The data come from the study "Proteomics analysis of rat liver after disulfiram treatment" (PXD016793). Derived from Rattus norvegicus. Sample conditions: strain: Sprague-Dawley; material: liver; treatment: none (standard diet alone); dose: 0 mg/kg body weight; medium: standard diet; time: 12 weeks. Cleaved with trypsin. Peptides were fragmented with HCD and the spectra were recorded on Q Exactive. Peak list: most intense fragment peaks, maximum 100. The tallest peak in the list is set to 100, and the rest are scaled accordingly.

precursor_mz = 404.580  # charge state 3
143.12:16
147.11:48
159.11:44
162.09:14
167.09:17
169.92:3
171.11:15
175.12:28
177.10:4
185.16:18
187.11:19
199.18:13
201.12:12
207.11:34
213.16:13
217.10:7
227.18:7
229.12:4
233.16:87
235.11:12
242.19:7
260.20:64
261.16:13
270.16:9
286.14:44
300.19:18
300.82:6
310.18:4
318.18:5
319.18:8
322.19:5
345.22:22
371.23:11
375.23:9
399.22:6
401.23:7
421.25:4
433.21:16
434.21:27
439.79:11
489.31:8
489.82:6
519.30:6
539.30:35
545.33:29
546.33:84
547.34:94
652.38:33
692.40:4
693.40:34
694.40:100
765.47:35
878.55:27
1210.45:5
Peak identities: 175.12 = y1, 345.22 = y3, 539.30 = y4, 270.16 = y4++, 652.38 = y5, 765.47 = y6, 878.55 = y7, 439.79 = y7++, 489.31 = y8++, 235.11 = b2, 519.30 = b9++, 318.18 = y5-NH3++, 217.10 = b2-H2O, 207.11 = a2, 300.19 = internal-SVL, 421.25 = internal-LLH(cam)
Sequences that fit:
1. FSVLLLH(cam)GIR - medium, 75%
2. anything else - very low, 25%
Precursor neutral mass: 1210.718 Da